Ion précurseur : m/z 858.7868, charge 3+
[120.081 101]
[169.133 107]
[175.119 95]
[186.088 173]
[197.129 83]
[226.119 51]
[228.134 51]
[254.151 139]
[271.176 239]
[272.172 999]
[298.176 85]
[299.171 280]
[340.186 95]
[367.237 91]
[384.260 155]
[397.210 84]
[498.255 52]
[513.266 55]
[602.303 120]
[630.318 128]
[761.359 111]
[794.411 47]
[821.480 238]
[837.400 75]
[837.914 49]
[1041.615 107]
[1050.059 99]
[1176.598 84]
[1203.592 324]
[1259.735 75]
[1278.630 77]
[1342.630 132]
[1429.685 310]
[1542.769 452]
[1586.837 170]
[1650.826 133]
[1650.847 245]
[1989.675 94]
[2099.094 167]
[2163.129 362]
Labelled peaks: 299.171 = b4, 1650.847 = y14, 271.176 = a4, 821.480 = y7, 186.088 = b3, 1586.837 = y14-CH4SO, 120.081 = F immonium, 298.176 = int(PVT), 397.210 = y3, 513.266 = int(PVTSQ), 498.255 = y4
Possible identities:
1) GGALLPVTSQPGFHMM(+15.99)IPLLTSYK - about even
2) GGALLPVTSQPGFHM(+15.99)MIPLLTSYK - about even
The site of the modification is ambiguous.

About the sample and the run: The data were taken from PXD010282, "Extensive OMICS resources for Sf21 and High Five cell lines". Organisms in this study: Spodoptera frugiperda and Trichoplusia ni. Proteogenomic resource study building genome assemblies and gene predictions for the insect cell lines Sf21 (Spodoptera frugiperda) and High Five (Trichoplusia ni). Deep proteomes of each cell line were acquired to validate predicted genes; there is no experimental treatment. Conditions of this sample: strain: High Five; material: cells; extract: tryptic peptides, high pH reversed-phase prefractionated; method: MaxQuant Andromeda peak list, HCD FTMS. The digest was prepared with trypsin. Fragments with a clear isotope pattern were recalculated as singly charged ions.